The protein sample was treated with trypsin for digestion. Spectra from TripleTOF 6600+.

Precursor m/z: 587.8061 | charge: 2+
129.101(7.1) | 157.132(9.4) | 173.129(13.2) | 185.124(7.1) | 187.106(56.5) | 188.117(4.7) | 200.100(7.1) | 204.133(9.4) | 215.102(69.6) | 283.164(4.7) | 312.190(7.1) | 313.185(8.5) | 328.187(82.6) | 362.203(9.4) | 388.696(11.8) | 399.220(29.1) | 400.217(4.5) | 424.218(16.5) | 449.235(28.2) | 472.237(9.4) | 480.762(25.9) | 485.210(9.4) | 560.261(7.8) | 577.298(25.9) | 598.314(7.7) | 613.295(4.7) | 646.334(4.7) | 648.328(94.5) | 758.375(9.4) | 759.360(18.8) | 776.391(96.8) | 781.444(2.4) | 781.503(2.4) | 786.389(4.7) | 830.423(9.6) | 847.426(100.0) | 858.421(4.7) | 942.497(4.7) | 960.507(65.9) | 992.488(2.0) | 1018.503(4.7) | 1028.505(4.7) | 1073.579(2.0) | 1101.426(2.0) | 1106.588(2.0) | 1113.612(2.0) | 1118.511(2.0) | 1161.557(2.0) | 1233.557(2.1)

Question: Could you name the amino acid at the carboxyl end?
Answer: K = lysine.

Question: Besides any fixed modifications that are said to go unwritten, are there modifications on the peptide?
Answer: No reportable modification.

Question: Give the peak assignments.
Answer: 129.101 = y1-H2O, 187.106 = a2, 204.133 = y2, 215.102 = b2, 313.185 = internal LAQ, 328.187 = b3, 362.203 = y4, 388.696 = y8++, 399.220 = b4, 424.218 = y9++, 449.235 = y5, 472.237 = y10-NH3++, 480.762 = y10++, 560.261 = y6-NH3, 577.298 = y6, 598.314 = b6, 648.328 = y7, 758.375 = y8-H2O, 759.360 = y8-NH3, 776.391 = y8, 847.426 = y9, 942.497 = y10-H2O, 960.507 = y10, 1028.505 = b11

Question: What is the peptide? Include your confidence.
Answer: DVLAQAQSGTGK, probability 99%

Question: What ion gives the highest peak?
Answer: mz=847.426; ion=y9; description=the last 9 residues (AQAQSGTGK), charge 1+

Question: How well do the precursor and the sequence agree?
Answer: m/z calculated: 587.8068. Resulting error: -1.1 ppm.

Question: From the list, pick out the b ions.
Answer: b2, b3, b4, b6 and b11.